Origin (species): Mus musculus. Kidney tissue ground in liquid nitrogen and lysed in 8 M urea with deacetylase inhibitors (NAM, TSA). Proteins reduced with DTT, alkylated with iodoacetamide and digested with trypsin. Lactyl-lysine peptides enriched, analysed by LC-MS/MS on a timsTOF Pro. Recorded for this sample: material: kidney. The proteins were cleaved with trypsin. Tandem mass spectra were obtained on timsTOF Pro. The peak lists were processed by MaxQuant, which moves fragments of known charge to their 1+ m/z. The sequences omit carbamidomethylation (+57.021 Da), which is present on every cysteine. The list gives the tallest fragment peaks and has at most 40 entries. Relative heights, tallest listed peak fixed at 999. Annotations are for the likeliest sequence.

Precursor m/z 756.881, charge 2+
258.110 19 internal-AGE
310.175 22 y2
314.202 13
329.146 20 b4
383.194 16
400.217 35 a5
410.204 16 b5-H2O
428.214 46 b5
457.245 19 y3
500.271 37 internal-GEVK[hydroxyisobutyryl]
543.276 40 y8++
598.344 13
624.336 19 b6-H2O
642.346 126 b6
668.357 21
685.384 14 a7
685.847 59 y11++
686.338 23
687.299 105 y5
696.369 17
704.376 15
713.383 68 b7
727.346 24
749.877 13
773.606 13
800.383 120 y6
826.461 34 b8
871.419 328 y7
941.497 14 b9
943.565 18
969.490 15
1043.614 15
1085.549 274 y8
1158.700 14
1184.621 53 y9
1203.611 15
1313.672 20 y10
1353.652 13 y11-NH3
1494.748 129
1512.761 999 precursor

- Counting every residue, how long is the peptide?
  The peptide has 13 residues.

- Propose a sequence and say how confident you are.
  AAGEVK[hydroxyisobutyryl]ALDDFYK, probability 90%

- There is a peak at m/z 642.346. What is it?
  mz=642.346; ion=b6; description=the first 6 residues (AAGEVK), charge 1+